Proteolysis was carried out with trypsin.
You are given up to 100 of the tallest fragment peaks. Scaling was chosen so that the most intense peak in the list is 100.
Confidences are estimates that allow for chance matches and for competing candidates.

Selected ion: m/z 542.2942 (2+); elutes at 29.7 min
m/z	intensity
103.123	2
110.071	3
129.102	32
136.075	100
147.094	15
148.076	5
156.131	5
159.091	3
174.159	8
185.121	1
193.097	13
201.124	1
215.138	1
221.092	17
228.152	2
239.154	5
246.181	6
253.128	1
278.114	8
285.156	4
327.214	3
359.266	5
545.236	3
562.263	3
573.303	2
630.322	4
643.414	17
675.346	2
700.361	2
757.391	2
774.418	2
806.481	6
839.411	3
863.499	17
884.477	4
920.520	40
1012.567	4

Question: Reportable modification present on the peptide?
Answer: No reportable modification.

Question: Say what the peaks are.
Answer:
246.181: y2
359.266: y3
643.414: y6
806.481: y7
863.499: y8
920.520: y9
221.092: b2
278.114: b3
129.102: y1-H2O
193.097: a2
285.156: GNL internal
136.075: imm. Y

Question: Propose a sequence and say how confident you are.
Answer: YGGYGNLLVK
Match probability: 99%
Alternative assignments: none

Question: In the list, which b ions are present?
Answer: b2 and b3.

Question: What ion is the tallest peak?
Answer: What appears at m/z 136.075 is imm. Y, namely the immonium ion of tyrosine.

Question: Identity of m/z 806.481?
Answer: The ion observed at m/z 806.481 is y7. It represents the last 7 residues (YGNLLVK), charge 1+.

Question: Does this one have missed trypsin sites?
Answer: Zero.